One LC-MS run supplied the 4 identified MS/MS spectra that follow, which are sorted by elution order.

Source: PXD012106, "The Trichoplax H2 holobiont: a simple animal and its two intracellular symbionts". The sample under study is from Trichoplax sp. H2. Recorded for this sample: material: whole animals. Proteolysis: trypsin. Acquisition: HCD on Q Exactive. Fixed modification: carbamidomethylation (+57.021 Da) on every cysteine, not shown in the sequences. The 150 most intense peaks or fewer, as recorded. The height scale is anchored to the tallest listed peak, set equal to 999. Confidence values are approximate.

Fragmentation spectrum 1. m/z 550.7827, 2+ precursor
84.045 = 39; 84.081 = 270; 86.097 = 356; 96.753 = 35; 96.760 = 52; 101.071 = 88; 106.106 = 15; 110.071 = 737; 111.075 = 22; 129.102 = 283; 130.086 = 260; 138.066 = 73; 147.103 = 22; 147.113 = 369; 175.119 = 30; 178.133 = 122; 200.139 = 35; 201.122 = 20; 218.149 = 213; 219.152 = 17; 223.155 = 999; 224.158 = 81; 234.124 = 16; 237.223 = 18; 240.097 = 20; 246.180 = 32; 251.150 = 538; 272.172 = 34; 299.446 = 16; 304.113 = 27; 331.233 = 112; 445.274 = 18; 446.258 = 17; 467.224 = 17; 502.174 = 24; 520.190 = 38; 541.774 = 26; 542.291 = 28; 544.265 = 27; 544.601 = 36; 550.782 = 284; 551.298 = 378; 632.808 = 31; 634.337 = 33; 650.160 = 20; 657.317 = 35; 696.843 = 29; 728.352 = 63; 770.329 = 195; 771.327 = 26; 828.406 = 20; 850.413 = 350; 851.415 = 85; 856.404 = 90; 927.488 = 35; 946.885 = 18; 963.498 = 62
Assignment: HISESTDIAK
Confidence: firm
Lower-ranked matches: -
Modified residues: none
Molecular formula: C46H77N13O18
Matched intensity: 79%
What each peak is:
- 147.113: y1
- 218.149: y2
- 331.233: y3
- 446.258: y4
- 634.337: y6
- 850.413: y8
- 963.498: y9
- 251.150: b2
- 467.224: b4
- 770.329: b7
- 129.102: y1-H2O
- 130.086: y1-NH3
- 200.139: y2-H2O
- 201.122: y2-NH3
- 223.155: a2
- 541.774: p-H2O^2+
- 550.782: p^2+
- 304.113: internal SES
- 84.045: immonium E-H2O
- 84.081: immonium K-NH3
- 86.097: immonium L/I
- 110.071: immonium H
- 111.075: immonium H isotope
- 219.152: y2 isotope
- 224.158: a2 isotope
- 771.327: b7 isotope
- 851.415: y8 isotope

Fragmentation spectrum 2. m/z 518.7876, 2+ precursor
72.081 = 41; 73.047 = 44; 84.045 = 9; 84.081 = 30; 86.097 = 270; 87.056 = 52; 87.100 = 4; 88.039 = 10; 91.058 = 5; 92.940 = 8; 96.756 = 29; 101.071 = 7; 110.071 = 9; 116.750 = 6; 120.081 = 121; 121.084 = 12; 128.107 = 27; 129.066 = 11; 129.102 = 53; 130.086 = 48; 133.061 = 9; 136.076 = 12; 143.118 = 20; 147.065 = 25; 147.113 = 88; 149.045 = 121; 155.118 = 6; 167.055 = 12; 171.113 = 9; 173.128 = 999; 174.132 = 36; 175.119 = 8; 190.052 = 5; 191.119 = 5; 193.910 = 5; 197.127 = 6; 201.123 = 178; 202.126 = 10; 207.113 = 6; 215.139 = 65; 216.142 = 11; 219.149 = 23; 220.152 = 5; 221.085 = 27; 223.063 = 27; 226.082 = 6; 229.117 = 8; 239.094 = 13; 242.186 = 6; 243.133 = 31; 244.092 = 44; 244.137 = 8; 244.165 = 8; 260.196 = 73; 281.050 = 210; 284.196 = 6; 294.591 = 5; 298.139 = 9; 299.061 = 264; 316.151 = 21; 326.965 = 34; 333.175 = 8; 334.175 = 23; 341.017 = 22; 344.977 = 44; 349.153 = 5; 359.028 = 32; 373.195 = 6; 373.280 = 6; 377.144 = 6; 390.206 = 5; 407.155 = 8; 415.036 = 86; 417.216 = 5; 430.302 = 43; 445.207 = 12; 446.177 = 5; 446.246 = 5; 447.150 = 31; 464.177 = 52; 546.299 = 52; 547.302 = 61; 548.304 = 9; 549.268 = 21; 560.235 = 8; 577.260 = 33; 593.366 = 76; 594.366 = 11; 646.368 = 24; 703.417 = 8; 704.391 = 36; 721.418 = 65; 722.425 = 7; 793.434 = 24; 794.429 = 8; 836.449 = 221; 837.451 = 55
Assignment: SLDQYGIIK
Confidence: firm
Lower-ranked matches: -
Modified residues: none
Molecular formula: C47H77N11O15
Matched intensity: 58%
What each peak is:
- 147.113: y1
- 260.196: y2
- 373.280: y3
- 430.302: y4
- 593.366: y5
- 721.418: y6
- 836.449: y7
- 201.123: b2
- 316.151: b3
- 129.102: y1-H2O
- 130.086: y1-NH3
- 242.186: y2-H2O
- 704.391: y6-NH3
- 298.139: b3-H2O
- 173.128: a2
- 143.118: internal GI-CO
- 171.113: internal GI
- 229.117: internal LD
- 244.092: internal DQ
- 284.196: internal GII
- 334.175: internal YGI
- 407.155: internal DQY
- 464.177: internal DQYG
- 84.045: immonium Q-NH3
- 84.081: immonium K-NH3
- 86.097: immonium L/I
- 88.039: immonium D
- 101.071: immonium Q
- 136.076: immonium Y
- 87.100: immonium L/I isotope
- 174.132: a2 isotope
- 202.126: b2 isotope
- 594.366: y5 isotope
- 722.425: y6 isotope
- 837.451: y7 isotope

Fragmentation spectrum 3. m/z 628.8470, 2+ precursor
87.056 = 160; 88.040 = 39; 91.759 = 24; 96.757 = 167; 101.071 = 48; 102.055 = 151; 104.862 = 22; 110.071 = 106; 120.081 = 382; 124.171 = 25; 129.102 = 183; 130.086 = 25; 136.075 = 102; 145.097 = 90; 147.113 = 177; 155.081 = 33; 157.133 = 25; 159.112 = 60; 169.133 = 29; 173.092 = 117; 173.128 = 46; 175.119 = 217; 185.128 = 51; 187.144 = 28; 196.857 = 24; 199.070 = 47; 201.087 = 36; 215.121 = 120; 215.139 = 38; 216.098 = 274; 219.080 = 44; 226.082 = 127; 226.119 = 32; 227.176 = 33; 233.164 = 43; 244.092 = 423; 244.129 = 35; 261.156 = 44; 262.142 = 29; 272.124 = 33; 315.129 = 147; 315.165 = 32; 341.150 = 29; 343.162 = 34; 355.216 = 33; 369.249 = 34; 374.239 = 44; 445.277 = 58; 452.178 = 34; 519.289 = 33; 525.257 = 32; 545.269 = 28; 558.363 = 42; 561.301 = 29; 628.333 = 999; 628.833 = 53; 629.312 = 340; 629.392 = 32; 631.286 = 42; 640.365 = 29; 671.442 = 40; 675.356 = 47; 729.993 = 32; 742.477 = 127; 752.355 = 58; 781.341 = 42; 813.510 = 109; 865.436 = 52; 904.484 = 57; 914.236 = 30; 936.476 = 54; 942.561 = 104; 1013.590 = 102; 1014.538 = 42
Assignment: NEAEAAILALNK
Confidence: firm
Lower-ranked matches: -
Modified residues: none
Molecular formula: C54H93N15O19
Matched intensity: 38%
What each peak is:
- 147.113: y1
- 261.156: y2
- 374.239: y3
- 445.277: y4
- 558.363: y5
- 671.442: y6
- 742.477: y7
- 813.510: y8
- 942.561: y9
- 1013.590: y10
- 244.092: b2
- 315.129: b3
- 129.102: y1-H2O
- 130.086: y1-NH3
- 244.129: y2-NH3
- 226.082: b2-H2O
- 865.436: b9-H2O
- 87.056: a1
- 216.098: a2
- 272.124: internal AEA
- 343.162: internal AEAA
- 369.249: internal AAIL
- 102.055: immonium E

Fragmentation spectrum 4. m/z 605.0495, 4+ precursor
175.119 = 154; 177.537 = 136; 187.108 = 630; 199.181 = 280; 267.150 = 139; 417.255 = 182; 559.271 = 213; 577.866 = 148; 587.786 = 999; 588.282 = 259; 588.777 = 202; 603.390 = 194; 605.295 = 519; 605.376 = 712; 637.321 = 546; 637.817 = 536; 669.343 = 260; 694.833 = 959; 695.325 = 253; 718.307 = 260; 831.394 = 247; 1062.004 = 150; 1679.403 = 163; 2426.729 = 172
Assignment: LLDTCDIVVDVGGIYDHDKNR
Confidence: good
Lower-ranked matches: -
Modified residues: only the fixed ones
Molecular formula: C103H165N29O36S
Matched intensity: 59%
What each peak is:
- 175.119: y1
- 417.255: y3
- 669.343: y5
- 559.271: y9^2+
- 587.786: y10^2+
- 637.321: y11^2+
- 694.833: y12^2+
- 718.307: b6
- 831.394: b7
- 199.181: a2
- 588.282: y10^2+ isotope
- 637.817: y11^2+ isotope